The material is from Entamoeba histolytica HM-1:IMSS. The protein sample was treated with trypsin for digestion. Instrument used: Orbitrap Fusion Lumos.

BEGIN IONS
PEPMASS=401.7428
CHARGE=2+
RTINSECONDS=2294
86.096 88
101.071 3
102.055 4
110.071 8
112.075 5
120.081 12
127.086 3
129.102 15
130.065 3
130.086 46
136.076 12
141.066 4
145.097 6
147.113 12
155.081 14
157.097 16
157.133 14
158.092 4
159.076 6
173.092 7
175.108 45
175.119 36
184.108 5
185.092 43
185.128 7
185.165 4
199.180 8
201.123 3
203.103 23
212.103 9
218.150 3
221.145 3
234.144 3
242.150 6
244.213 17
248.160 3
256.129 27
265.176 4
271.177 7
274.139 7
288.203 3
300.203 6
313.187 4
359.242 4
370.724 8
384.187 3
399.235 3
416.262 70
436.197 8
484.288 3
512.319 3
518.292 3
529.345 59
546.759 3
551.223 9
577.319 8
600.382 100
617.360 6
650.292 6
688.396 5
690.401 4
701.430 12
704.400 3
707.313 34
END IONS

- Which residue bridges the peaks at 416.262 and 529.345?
  Gap: 113.083 | Match: leucine or isoleucine (L/I) | Residue mass: 113.084

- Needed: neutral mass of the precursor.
  801.471 Da; that is (m/z − 1.00728) times 2.

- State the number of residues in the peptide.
  The peptide has 8 residues.

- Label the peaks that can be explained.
  175.119 is y1 +R | 288.203 is y2 +L | 359.242 is y3 +A | 416.262 is y4 +G | 529.345 is y5 +I | 265.176 is y5(2+) | 600.382 is y6 +A | 701.430 is y7 +T | 203.103 is b2 +TT | 274.139 is b3 +A | 158.092 is y1-NH3 | 271.177 is y2-NH3 | 399.235 is y4-NH3 | 512.319 is y5-NH3 | 185.092 is b2-H2O | 256.129 is b3-H2O | 175.108 is a2 | 145.097 is int. TA-CO | 155.081 is int. TA-H2O | 157.133 is int. AI-CO | 173.092 is int. TA | 185.128 is int. AI | 242.150 is int. AIG | 313.187 is int. AIGA | 86.096 is imm L/I

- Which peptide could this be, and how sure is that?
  {"TTAIGALR": "99%"}

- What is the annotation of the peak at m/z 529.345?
  The peak at m/z 529.345 is the ion y5, which here means the last 5 residues (IGALR), charge 1+.

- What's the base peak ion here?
  Assignment for m/z 600.382: y6, i.e. the last 6 residues (AIGALR), charge 1+.

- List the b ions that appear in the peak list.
  b2 and b3.